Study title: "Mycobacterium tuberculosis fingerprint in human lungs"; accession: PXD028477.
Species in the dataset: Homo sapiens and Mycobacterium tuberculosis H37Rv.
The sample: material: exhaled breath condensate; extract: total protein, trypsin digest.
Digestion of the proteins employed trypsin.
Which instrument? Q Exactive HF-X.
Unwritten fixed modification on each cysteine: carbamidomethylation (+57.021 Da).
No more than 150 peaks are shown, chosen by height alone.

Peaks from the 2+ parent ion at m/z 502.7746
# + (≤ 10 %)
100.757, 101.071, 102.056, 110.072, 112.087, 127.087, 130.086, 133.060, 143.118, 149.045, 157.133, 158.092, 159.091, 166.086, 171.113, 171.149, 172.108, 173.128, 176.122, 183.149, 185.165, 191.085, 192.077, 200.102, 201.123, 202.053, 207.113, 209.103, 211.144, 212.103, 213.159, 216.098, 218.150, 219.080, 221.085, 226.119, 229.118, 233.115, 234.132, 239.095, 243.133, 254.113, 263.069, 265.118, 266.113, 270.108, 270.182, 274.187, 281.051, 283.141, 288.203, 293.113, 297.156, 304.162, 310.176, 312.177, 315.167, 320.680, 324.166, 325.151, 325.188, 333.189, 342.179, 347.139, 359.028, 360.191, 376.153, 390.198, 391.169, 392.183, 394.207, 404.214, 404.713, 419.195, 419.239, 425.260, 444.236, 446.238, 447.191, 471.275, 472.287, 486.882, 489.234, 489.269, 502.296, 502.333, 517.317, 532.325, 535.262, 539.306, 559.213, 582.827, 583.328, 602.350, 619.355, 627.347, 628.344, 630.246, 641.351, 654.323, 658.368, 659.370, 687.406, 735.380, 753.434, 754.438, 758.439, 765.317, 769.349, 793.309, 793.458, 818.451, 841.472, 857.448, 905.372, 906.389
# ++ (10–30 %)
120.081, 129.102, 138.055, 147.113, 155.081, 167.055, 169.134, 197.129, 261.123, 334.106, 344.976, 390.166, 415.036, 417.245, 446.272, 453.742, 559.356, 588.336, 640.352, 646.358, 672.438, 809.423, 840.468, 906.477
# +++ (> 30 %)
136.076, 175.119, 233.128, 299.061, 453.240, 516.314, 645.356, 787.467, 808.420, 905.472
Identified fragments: 175.12: y1; 304.16: y2; 417.25: y3; 516.31: y4; 645.36: y5; 808.42: y6; 905.47: y7; 453.24: y7^2; 197.13: b2; 360.19: b3; 489.23: b4; 158.09: y1-17; 627.35: y5-18; 444.24: y7-18^2; 342.18: b3-18; 169.13: a2; 390.17: int PYE; 392.18: int YEV; 102.06: E immonium; 112.09: R-17 immonium; 136.08: Y immonium; 176.12: y1 iso1; 391.17: int PYE iso1; 453.74: y7^2 iso1; 517.32: y4 iso1; 646.36: y5 iso1; 809.42: y6 iso1; 906.48: y7 iso1
Candidate peptides:
#1 VPYEVLER - 0.99
Formula: C46H73N11O14
Precursor mass error: +0.8 ppm
Share of listed intensity explained: 42%
Backbone bonds with an ion: 7 of 7
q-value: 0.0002
Organism: Mycobacterium tuberculosis
Measured neutral mass: 1003.535 Da
Order not shown by the fragments: none
Looks chimeric with: AM[+15.9949]DLILTGR (2+), giving 219.08: b2; 333.19: y3; 334.11: b3; 446.27: y4; 447.19: b4; 559.36: y5; 672.44: y6; 787.47: y7